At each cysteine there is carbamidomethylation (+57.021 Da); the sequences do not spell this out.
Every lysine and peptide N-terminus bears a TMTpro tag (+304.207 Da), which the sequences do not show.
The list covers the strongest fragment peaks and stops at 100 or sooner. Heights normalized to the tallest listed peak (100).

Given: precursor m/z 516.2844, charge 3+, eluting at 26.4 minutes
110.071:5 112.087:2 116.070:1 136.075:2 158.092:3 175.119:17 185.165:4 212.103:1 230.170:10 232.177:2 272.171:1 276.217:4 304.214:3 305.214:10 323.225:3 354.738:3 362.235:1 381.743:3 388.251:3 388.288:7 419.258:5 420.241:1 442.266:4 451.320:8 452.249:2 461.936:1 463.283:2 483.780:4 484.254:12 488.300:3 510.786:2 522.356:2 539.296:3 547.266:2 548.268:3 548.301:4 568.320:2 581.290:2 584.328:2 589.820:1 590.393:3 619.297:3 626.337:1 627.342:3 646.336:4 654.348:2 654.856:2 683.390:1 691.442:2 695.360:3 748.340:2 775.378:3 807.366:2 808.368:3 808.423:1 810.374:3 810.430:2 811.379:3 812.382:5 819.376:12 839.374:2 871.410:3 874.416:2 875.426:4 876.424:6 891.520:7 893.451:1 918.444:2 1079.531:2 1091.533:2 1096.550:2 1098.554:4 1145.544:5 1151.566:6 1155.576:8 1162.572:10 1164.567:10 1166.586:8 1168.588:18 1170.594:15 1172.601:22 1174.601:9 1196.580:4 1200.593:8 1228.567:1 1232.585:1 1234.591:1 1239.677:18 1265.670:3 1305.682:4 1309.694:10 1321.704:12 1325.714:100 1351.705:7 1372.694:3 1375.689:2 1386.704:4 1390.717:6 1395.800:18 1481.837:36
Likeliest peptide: M[+15.9949]EEETKR
Confidence in the match: 90%
Alternatives: -
Chemical formula: C52[13C]14H113N13[15N]4O22S | Monoisotopic mass: 1545.8318 Da | Precursor error: -0.3 ppm | Taxon: Mus musculus | Residues the ladder does not order: none
Identified fragments: 175.119 y(1), 305.214 whole tag, 876.424 b(5)-CH4SO, 419.258 y(4)^2, 646.336 b(3)-CH4SO, 548.301 y(6)^2, 483.780 y(5)^2, 811.379 a(4), 158.092 y(1)-NH3, 354.738 y(3)^2, 304.214 y(2)^2, 539.296 y(6)-H2O^2, 775.378 b(4)-CH4SO, 590.393 y(2)-NH3, 452.249 b(1), 691.442 y(3)-NH3, 581.290 b(2), 112.087 immonium R-NH3, 839.374 b(4)

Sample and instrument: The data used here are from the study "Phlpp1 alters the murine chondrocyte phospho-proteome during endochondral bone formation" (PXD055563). The biological material was derived from Mus musculus. Conditions of this sample: material: chondrocytes; extract: total protein (unenriched); fraction: 05. Protein cleavage by trypsin. Spectra were acquired on Orbitrap Fusion Lumos.